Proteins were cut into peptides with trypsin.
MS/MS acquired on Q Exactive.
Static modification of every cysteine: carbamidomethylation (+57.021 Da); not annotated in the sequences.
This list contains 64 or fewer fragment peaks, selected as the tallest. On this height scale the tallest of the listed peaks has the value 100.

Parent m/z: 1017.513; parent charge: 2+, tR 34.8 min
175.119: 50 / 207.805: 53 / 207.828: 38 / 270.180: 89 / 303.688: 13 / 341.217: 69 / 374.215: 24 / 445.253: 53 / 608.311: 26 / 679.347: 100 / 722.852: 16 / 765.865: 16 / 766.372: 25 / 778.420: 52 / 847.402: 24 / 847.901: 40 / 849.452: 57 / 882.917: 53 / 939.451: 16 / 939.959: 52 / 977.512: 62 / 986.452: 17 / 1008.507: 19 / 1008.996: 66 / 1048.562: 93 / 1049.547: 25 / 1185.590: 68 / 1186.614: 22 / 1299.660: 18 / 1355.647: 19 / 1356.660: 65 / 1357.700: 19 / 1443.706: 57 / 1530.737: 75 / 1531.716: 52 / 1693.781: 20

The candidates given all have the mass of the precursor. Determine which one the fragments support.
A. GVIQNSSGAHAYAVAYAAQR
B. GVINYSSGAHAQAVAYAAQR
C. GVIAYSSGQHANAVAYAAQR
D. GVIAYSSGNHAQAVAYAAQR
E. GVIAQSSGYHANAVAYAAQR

D - GVIAYSSGNHAQAVAYAAQR.

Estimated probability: 99%
Assigned peaks: 175.119 = y1; 374.215 = y3; 445.253 = y4; 608.311 = y5; 679.347 = y6; 778.420 = y7; 849.452 = y8; 977.512 = y9; 1048.562 = y10; 1185.590 = y11; 1299.660 = y12; 1356.660 = y13; 1443.706 = y14; 1530.737 = y15; 765.865 = y15²⁺; 1693.781 = y16; 847.402 = y16²⁺; 882.917 = y17²⁺; 939.451 = y18²⁺; 270.180 = b3; 341.217 = b4; 986.452 = b10; 1355.647 = b14; 1008.507 = prec-H2O²⁺; 1008.996 = prec-NH3²⁺; 766.372 = y15²⁺ M+1; 847.901 = y16²⁺ M+1